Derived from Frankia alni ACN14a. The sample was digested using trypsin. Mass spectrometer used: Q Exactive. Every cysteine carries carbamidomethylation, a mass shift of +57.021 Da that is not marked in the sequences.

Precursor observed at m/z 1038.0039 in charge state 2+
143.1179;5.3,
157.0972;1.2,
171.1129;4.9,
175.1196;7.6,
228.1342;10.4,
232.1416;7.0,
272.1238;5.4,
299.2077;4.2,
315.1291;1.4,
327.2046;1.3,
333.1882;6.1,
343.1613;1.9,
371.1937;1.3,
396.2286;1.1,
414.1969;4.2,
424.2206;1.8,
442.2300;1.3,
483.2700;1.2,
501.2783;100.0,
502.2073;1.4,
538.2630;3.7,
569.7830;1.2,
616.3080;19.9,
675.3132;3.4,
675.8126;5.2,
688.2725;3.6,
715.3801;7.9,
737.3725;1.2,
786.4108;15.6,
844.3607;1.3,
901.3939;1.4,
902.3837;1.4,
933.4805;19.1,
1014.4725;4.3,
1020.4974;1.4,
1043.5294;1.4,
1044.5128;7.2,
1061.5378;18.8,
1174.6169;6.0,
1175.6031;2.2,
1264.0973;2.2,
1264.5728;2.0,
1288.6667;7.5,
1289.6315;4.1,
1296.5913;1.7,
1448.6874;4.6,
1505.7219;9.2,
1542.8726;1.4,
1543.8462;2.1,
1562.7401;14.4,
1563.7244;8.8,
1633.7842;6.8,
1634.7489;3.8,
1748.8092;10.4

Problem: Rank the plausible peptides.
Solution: AVGVDAGGCNIQFAVDPATGR
Match probability: 0.99

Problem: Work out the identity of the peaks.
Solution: a2 (143.1179) | internal-VG (157.0972) | b2 (171.1129) | y1 (175.1196) | b3 (228.1342) | y2 (232.1416) | internal-GVD (272.1238) | a4 (299.2077) | b4 (327.2046) | y3 (333.1882) | internal-GVDA (343.1613) | internal-VGVD (371.1937) | b5-H2O (424.2206) | b5 (442.2300) | y5-H2O (483.2700) | y5 (501.2783) | y6 (616.3080) | y7 (715.3801) | y8 (786.4108) | b10 (901.3939) | y9 (933.4805) | b11 (1014.4725) | y10-H2O (1043.5294) | y10-NH3 (1044.5128) | y10 (1061.5378) | y11 (1174.6169) | y12 (1288.6667) | y13 (1448.6874) | y14 (1505.7219) | y15 (1562.7401) | y16 (1633.7842) | y17 (1748.8092)

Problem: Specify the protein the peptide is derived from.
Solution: Carbamoyl phosphate synthase large chain (carB, Q0RF81), residues 274 to 294.